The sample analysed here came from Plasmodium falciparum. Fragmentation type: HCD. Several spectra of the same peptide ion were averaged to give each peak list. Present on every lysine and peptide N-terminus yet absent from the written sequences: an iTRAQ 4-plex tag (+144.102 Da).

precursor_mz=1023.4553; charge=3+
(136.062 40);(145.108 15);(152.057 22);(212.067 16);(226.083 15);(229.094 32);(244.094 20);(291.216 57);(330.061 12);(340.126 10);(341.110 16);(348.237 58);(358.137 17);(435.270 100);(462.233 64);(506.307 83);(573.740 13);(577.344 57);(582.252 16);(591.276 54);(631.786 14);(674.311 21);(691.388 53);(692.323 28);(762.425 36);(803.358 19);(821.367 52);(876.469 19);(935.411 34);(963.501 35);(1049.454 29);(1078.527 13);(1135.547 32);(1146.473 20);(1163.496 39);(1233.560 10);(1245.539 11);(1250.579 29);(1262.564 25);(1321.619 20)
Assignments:
m/z 435.270: y3
m/z 506.307: y4
m/z 462.233: b3
m/z 348.237: y2
m/z 291.216: y1
m/z 577.344: y5
m/z 591.276: b4
m/z 691.388: y6
m/z 821.367: b6
m/z 1163.496: b9
m/z 762.425: y7
m/z 963.501: y9
m/z 935.411: b7
m/z 229.094: NN internal
m/z 1135.547: y11
m/z 1049.454: b8
m/z 692.323: b5
m/z 1262.564: b10
m/z 674.311: b5-18
m/z 244.094: EN internal
m/z 1146.473: b9-17
m/z 876.469: y8
m/z 803.358: b6-18
m/z 358.137: ENN internal
m/z 145.108: cleaved tag
m/z 226.083: EN-18 internal
m/z 1078.527: y10
m/z 1245.539: b10-17
m/z 340.126: ENN-18 internal
Best candidate: TTDETENNNVENNEANGDSNANAASGK (near certain)
Order not shown by the fragments: T1-D3, E11-N16